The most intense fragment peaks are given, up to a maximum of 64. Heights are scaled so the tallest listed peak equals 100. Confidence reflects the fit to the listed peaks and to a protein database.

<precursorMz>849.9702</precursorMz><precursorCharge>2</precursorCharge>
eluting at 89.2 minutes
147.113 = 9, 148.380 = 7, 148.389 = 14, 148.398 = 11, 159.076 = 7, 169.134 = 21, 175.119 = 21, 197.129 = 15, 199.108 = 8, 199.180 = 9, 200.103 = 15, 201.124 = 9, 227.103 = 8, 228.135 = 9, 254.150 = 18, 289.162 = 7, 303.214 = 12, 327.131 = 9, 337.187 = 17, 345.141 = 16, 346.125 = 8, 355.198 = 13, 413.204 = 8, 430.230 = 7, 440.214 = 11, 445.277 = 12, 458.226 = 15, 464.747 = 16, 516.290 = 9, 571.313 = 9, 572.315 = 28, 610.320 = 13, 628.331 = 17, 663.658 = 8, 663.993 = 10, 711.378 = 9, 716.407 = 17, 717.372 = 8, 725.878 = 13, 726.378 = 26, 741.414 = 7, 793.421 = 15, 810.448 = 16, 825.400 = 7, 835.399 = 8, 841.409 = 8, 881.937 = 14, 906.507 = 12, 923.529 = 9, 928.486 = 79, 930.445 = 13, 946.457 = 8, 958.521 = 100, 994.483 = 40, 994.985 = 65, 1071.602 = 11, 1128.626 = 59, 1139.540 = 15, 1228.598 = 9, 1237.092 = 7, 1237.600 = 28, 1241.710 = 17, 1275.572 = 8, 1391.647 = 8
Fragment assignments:
mz,ion
147.113,y1
445.277,y4
958.521,y9
1071.602,y10
1128.626,y11
1241.710,y12
159.076,b2
345.141,b4
458.226,b5
571.313,b6
628.331,b7
741.414,b8
327.131,b4-18
440.214,b5-18
610.320,b7-18
430.230,a5
355.198,internal GLPS
Assignment: SAADLLGLPSTVEGLQK
Chance of being right: 99%
Lower-ranked matches: none in contention
Chemical formula: C74H127N19O26
Calculated monoisotopic mass: 1697.9200 Da
Matched intensity: 31%
Bond coverage: 8 of 16
From protein: EF-hand calcium binding domain 14 (Efcab14, A0A8C2MG38)
Location: 177-193
Organism: Cricetulus griseus

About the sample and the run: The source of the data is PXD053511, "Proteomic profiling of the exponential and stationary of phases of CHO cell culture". Species sampled: Cricetulus griseus. The sample: strain: CHO-K1GS (non-antibody producing); material: cell pellet; medium: CD FortiCHO with 4 mM L-glutamine; treatment: cycloheximide before harvest; dose: 100 µg/ml for 5 min; time: 96 h (exponential phase). The protease here was trypsin. Spectra from Orbitrap Eclipse, fragmentation method HCD.